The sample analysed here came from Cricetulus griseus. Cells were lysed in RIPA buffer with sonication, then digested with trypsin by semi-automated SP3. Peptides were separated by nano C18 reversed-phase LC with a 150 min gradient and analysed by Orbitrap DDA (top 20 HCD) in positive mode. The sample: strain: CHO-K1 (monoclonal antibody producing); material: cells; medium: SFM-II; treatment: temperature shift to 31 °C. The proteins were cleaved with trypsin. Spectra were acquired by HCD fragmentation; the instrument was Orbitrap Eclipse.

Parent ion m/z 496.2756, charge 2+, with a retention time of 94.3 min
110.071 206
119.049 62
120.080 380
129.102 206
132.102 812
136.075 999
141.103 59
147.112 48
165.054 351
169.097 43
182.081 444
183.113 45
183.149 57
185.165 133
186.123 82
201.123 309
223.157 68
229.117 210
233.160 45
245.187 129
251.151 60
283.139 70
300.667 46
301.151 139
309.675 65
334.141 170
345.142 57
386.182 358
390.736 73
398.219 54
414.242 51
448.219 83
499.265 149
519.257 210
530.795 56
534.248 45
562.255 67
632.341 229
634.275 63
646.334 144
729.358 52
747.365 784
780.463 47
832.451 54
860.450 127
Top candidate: GKDFAIDII (confidence 99%)
Modified residues: none | Calculated mass: 990.5386 Da | Observed mass: 990.537 Da | Specificity: one end was not made by the enzyme | Order not shown by the fragments: G1-K2
Explained peaks: 132.102 y1 +I, 245.187 y2 +I, 186.123 b2 +GK, 301.151 b3 +D, 448.219 b4 +F, 519.257 b5 +A, 632.341 b6 +I, 747.365 b7 +D, 860.450 b8 +I, 169.097 b2-NH3, 283.139 b3-H2O, 729.358 b7-H2O, 832.451 a8, 334.141 int DFA, 120.080 Imm-F